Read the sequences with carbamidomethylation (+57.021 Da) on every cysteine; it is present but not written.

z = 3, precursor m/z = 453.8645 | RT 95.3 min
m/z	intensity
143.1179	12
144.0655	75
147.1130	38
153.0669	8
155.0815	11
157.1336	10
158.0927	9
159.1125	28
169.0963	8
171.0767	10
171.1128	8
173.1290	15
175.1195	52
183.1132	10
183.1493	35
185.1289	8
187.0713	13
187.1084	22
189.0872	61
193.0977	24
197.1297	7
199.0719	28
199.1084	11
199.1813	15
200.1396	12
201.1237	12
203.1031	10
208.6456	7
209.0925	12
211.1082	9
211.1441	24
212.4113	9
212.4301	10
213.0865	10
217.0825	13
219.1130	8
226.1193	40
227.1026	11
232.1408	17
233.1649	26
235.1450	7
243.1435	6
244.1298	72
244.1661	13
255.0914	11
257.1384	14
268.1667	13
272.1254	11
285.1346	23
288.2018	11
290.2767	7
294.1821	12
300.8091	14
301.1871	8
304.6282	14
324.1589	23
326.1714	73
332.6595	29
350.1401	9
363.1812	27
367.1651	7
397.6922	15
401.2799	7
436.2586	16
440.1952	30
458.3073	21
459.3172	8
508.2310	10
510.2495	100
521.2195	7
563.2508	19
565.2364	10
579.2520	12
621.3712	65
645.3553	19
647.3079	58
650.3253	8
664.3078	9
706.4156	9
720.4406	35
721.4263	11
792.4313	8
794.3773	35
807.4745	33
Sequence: DTEGYFHFMGR (confident, 99%)
Monoisotopic mass: 1358.5714 Da
Matched intensity: 27%
Bond coverage: 7 of 10
Stretches of unproven order: D1-T2, E3-Y5
What each peak is: 175.1195 [y1 +R], 232.1408 [y2 +G], 363.1812 [y3 +M], 510.2495 [y4 +F], 647.3079 [y5 +H], 324.1589 [y5++], 794.3773 [y6 +F], 397.6922 [y6++], 217.0825 [b2 +DT], 158.0927 [y1-NH3], 563.2508 [y9-H2O++], 199.0719 [b2-H2O], 189.0872 [a2]

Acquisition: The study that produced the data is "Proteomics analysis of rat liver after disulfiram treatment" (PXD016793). The analysed material came from Rattus norvegicus. Sample conditions: strain: Sprague-Dawley; material: liver; treatment: none (standard diet alone); dose: 0 mg/kg body weight; medium: standard diet; time: 12 weeks. Proteolysis: trypsin. MS/MS on Q Exactive, fragmentation by HCD.